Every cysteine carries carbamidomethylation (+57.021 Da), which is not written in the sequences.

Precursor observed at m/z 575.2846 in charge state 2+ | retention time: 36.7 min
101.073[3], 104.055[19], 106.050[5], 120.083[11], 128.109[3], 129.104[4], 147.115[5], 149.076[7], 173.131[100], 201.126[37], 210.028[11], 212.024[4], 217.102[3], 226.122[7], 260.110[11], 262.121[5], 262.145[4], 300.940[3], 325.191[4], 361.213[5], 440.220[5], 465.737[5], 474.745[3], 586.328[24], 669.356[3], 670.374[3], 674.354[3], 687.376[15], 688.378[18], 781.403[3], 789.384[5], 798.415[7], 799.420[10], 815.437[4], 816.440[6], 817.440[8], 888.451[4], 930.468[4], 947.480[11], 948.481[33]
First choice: FNVDNGGEIGK (confidence 90%)
Modifications: none; Elemental formula: C49H76N14O18; Matched intensity: 9%; Protein: Uncharacterized protein (RAK27_16255, A0AAW9KAS5); Protein positions: 117-127; Protein's organism: Carnobacterium maltaromaticum; Stretches of unproven order: F1-N2, N5-G10
Identified fragments:
y1+	147.12
y7+	674.35
y8+	789.38
y9+	888.45
b2+	262.12
y1-H2O+	129.10
imm(F)	120.08
Probable second peptide in the scan: SIMQTPQVDK [z=2] - b2+ 201.13, y2+ 262.15, y3+ 361.21, y5+ 586.33, y6+ 687.38, y7+ 815.44

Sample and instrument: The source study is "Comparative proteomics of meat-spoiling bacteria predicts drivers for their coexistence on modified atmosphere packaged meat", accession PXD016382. The sample: material: bacterial cells; medium: meat simulation medium; time: exponential growth phase. Digestion of the proteins employed trypsin. Setup: Q Exactive HF-X, HCD.